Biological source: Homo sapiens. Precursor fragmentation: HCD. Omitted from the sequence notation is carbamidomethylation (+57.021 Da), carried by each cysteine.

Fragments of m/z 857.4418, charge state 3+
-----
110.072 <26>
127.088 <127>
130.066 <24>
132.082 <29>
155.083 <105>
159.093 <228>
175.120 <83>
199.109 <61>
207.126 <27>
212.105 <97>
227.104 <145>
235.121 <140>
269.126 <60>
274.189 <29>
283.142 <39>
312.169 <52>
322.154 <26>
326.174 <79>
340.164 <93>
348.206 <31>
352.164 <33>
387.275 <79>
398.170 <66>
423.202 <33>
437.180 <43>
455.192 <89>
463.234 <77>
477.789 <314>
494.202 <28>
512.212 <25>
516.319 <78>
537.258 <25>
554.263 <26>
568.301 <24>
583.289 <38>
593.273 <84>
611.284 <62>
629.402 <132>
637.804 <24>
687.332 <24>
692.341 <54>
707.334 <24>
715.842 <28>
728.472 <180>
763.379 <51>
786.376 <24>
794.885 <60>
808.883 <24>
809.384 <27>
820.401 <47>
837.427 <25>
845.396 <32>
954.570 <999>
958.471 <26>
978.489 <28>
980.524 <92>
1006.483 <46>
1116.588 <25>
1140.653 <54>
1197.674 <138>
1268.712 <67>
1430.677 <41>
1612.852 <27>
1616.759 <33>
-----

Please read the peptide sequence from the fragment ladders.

The precursor at m/z 857.4418, charge 3+, has a neutral mass of 2569.304 Da.

In the y series, reading runs from the C-terminus and begins at water plus a proton (19.018):
y1 175.120: +156.102 = R
y2 274.189: +99.069 = V
y3 387.275: +113.086 = L/I
y4 516.319: +129.044 = E
y5 629.402: +113.083 = L/I
y6 728.472: +99.070 = V
y8 954.570: +226.098 = a mass that would fit E + P
y9 1140.653: +186.083 = W
y10 1197.674: +57.021 = G
y11 1268.712: +71.038 = A
y 1612.852: +344.140 = a gap (residues unknown)
Between the last y ion and the whole peptide (MH+): 957.46 = a gap (residues unknown)

b ladder from the N-terminus, baseline proton = 1.007:
b2 155.083: +154.076 = a mass that would fit G + P
b3 212.105: +57.022 = G
b4 269.126: +57.021 = G
b5 340.164: +71.038 = A
b6 455.192: +115.028 = D
b7 512.212: +57.020 = G
b8 611.284: +99.072 = V
b10 845.396: +234.112 = a mass that would fit A + Y, or F + S, or H + P
b 1430.677: +585.281 = a gap (residues unknown)
b 1616.759: +186.082 = W

Joining the ladders at b 845.396 and y 1612.852: 113.07 = L/I

Partial sequence: [154.076]GGADGV[234.112]L[344.140]AGW[226.098]VLELVR. L = Leu or Ile.

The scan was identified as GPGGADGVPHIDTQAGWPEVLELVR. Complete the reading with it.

GP weighs 154.074, for the gap of 154.076.
PH weighs 234.112, for the gap of 234.112.
DTQ weighs 344.133, for the gap of 344.140.
PE weighs 226.095, for the gap of 226.098.
The whole peptide comes to 2569.293 Da, against 2569.304 measured.

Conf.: 99%
Peak labels:
110.072  immonium H
127.088  a2+
155.083  b2+
159.093  immonium W
175.120  y1+
199.109  internal PE-CO
207.126  internal PH-CO
212.105  b3+
227.104  internal PE
235.121  internal PH
269.126  b4+
274.189  y2+
283.142  internal PGGA
312.169  a5+
322.154  b5-H2O+
326.174  internal PEV
340.164  b5+
348.206  internal PHI
387.275  y3+
398.170  internal PGGAD
423.202  b10++
437.180  b6-H2O+
455.192  b6+
463.234  internal PHID
477.789  y8++
494.202  b7-H2O+
512.212  b7+
516.319  y4+
537.258  b12++
568.301  internal PEVLE
583.289  a8+
593.273  b8-H2O+
611.284  b8+
629.402  y5+
687.332  b15++
692.341  internal PHIDTQ
707.334  b16-NH3++
715.842  b16++
728.472  y6+
808.883  b17++
809.384  b17++ isotope
845.396  b10+
954.570  y8+
980.524  y17++
1140.653  y9+
1197.674  y10+
1268.712  y11+
1430.677  b16+
1612.852  y14+
1616.759  b17+